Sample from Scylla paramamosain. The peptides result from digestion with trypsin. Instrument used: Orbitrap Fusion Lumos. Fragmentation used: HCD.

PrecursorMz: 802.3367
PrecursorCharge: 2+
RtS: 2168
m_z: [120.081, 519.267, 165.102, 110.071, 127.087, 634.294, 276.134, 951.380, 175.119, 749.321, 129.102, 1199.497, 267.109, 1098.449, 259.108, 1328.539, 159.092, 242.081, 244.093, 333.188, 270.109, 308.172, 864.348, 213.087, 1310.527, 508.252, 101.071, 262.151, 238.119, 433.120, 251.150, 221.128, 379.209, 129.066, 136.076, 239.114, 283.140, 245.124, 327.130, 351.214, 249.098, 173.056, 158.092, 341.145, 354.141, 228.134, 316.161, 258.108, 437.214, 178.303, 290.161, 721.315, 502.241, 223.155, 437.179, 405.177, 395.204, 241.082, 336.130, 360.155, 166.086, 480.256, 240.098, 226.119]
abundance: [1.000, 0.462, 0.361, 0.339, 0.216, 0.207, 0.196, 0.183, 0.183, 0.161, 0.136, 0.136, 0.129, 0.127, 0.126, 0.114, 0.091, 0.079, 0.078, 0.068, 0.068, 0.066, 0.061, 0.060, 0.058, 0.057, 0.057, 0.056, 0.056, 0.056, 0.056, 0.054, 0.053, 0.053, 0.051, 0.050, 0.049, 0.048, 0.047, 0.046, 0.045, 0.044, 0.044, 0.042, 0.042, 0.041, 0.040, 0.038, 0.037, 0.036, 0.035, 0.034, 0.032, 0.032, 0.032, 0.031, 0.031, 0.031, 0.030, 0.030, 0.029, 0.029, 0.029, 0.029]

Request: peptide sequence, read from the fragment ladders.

A neutral mass of 1602.659 Da follows from the precursor at m/z 802.3367 with charge 2+.

Here is the y series, read from the C-terminus and starting from water plus a proton (19.018):
y1 175.119: +156.101 = R
y2 262.151: +87.032 = S
y3 333.188: +71.037 = A
y4 519.267: +186.079 = W
y5 634.294: +115.027 = D
y6 749.321: +115.027 = D
y7 864.348: +115.027 = D
y8 951.380: +87.032 = S
y9 1098.449: +147.069 = F
y10 1199.497: +101.048 = T
y11 1328.539: +129.042 = E
Step from the last y ion to MH+: 275.13 = a gap that could be F + Q, or K + M(+15.99)

b series, reading in from the N-terminus, initial value a proton (1.007):
b2 276.134: +275.127 = a gap that could be F + Q, or K + M(+15.99)
b3 405.177: +129.043 = E

What the steps support is {275.127}ETFSDDDWASR; they leave the rest open.

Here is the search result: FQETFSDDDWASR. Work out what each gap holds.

The gap of 275.127 is FQ, calculated 275.127.
Total: 1602.659 Da calculated, 1602.659 Da from the precursor.

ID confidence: 99%
Assigned peaks: 175.119 -> y1, 262.151 -> y2, 333.188 -> y3, 519.267 -> y4, 634.294 -> y5, 749.321 -> y6, 864.348 -> y7, 951.380 -> y8, 1098.449 -> y9, 1199.497 -> y10, 1328.539 -> y11, 276.134 -> b2, 405.177 -> b3, 158.092 -> y1-NH3, 245.124 -> y2-NH3, 316.161 -> y3-NH3, 502.241 -> y4-NH3, 1310.527 -> y11-H2O, 259.108 -> b2-NH3, 240.098 -> QE-H2O internal, 258.108 -> QE internal, 433.120 -> SDDD internal, 101.071 -> imm. Q, 120.081 -> imm. F, 159.092 -> imm. W